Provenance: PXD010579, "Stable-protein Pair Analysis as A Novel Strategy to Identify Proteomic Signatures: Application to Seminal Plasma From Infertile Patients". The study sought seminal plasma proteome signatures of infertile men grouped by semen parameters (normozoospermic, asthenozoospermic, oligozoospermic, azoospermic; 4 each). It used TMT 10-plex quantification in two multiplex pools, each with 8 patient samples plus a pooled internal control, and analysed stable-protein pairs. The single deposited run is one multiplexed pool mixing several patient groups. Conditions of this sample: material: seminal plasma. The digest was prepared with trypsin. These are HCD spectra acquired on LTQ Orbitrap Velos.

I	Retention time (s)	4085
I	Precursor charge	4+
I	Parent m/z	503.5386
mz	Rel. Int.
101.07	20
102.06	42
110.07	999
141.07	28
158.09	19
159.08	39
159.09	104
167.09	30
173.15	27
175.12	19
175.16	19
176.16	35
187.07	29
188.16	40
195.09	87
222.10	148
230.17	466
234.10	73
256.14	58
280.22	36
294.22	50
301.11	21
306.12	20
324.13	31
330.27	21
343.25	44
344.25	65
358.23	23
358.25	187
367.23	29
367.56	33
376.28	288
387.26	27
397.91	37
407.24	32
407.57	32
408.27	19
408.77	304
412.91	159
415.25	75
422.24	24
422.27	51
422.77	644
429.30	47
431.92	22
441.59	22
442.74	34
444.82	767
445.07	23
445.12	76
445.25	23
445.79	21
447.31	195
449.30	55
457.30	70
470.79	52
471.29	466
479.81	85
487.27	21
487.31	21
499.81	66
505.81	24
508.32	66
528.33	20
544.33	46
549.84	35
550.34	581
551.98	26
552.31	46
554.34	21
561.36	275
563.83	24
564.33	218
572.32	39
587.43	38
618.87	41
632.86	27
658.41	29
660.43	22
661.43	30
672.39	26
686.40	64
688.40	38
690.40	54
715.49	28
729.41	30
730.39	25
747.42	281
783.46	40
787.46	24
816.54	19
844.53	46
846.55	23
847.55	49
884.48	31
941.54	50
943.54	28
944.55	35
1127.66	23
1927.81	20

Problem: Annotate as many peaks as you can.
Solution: [(376.28, "y1"), (447.31, "y2"), (561.36, "y3"), (690.40, "y4"), (747.42, "y5"), (884.48, "y6"), (442.74, "y6^2+"), (587.43, "b1"), (294.22, "b1^2+"), (715.49, "b2"), (358.25, "b2^2+"), (844.53, "b3"), (422.77, "b3^2+"), (471.29, "b4^2+"), (1127.66, "b5"), (564.33, "b5^2+"), (632.86, "b6^2+"), (422.24, "b6^3+"), (429.30, "y2-H2O"), (544.33, "y3-NH3"), (672.39, "y4-H2O"), (729.41, "y5-H2O"), (730.39, "y5-NH3"), (816.54, "a3"), (159.08, "internal-GE-CO"), (167.09, "internal-HG-CO"), (187.07, "internal-GE"), (195.09, "internal-HG"), (301.11, "internal-GEN"), (306.12, "internal-HGE-H2O"), (324.13, "internal-HGE"), (101.07, "Imm-Q"), (102.06, "Imm-E"), (110.07, "Imm-H"), (159.09, "Imm-W"), (230.17, "tag ion")]

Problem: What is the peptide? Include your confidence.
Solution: [TMT6plex]-K[TMT6plex]QEPWHGENAK[TMT6plex] (very strong, 99%)

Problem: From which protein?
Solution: Semenogelin-1 (SEMG1, P04279), residues 394 to 404.

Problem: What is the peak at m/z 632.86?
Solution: The identity of the m/z 632.86 peak is b6^2+: the first 6 residues (KQEPWH), charge 2+.

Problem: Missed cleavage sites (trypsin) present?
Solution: The peptide has 1, after K1.